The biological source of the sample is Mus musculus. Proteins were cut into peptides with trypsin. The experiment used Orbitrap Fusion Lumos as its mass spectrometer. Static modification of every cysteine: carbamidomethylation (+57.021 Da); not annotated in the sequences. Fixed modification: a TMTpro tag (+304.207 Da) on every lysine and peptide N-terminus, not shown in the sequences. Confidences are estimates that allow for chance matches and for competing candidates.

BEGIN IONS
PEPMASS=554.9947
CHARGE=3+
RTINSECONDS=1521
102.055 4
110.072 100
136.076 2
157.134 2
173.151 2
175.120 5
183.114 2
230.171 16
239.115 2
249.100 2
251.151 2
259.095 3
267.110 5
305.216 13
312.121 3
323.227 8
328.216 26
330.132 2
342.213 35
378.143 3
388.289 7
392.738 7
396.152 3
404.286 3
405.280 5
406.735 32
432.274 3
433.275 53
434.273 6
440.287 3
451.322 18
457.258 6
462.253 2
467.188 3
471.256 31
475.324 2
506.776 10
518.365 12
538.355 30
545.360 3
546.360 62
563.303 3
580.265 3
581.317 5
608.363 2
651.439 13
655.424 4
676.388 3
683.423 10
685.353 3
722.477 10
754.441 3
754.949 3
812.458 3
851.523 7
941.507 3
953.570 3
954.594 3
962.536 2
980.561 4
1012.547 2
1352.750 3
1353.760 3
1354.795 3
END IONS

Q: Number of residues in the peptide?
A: It contains 9 residues.

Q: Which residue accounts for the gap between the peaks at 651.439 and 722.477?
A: Observed 71.038, residue mass 71.037, matched to alanine (A).

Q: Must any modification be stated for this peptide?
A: Modifications to report: none.

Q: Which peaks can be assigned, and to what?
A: 102.055: imm. E; 110.072: imm. H; 239.115: internal HE-28; 249.100: internal HE-18; 251.151: internal IH; 259.095: internal EE; 267.110: internal HE; 305.216: whole tag; 312.121: internal EEA-18; 330.132: internal EEA; 342.213: b3^2+; 378.143: internal HEE-18; 396.152: internal HEE; 405.280: a1; 406.735: b4^2+; 433.275: b1; 451.322: y1; 462.253: b5-18^2+; 467.188: internal HEEA; 471.256: b5^2+; 506.776: b6^2+; 518.365: a2; 538.355: y2; 546.360: b2; 651.439: y3; 655.424: a3; 683.423: b3; 722.477: y4; 812.458: b4; 851.523: y5; 941.507: b5; 980.561: y6; 1012.547: b6

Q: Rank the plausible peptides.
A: QIHEEALSK (0.99)

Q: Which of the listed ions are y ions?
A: y1, y2, y3, y4, y5 and y6.

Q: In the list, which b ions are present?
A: b1, b2, b3, b4, b5 and b6.

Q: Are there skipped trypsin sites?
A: None present.

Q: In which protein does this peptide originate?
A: Presequence protease, mitochondrial (Pitrm1, Q8K411), residues 279 to 287.